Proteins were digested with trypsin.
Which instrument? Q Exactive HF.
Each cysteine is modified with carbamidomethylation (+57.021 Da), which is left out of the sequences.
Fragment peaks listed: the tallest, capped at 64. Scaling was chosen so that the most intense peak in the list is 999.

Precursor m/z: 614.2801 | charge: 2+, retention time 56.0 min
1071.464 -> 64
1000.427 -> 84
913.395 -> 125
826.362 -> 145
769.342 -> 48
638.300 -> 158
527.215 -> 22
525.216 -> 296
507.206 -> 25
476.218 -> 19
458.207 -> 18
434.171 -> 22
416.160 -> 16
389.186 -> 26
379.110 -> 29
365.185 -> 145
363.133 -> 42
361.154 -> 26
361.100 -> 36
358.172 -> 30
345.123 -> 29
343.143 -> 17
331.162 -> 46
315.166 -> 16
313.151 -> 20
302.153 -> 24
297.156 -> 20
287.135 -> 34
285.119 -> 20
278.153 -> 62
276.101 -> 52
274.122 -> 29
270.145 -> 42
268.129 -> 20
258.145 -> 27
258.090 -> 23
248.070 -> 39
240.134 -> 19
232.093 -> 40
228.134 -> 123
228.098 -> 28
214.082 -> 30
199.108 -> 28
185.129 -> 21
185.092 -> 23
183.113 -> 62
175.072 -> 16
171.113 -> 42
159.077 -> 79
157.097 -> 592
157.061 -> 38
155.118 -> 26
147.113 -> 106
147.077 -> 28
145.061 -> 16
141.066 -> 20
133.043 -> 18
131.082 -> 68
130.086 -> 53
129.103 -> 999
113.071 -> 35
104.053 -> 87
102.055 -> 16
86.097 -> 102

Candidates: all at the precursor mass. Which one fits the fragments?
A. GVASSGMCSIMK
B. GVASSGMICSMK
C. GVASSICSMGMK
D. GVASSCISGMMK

GVASSGMICSMK, labeled B.

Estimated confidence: very high
Labelled peaks:
129.103	a2
157.097	b2
525.216	y4
638.300	y5
365.185	y3
826.362	y7
913.395	y8
228.134	b3
147.113	y1
86.097	immonium L/I
104.053	immonium M
1000.427	y9
159.077	internal-AS
131.082	internal-AS-CO
1071.464	y10
278.153	y2
130.086	y1-NH3
276.101	internal-SGM
769.342	y6
363.133	internal-SSGM
171.113	internal-VA
232.093	internal-SSG
248.070	internal-CS
157.061	internal-SS-H2O
361.100	internal-CSM-H2O
214.082	internal-SSG-H2O
379.110	internal-CSM
274.122	internal-IC
147.077	internal-SS-CO
258.145	internal-VAS
361.154	internal-ICS
389.186	internal-SGMI
507.206	y4-H2O
302.153	internal-GMI
258.090	internal-SGM-H2O
141.066	internal-AS-H2O
297.156	b4-H2O
240.134	internal-VAS-H2O
133.043	immonium C(cam)
343.143	internal-ICS-H2O
175.072	internal-SS
315.166	b4
145.061	internal-SG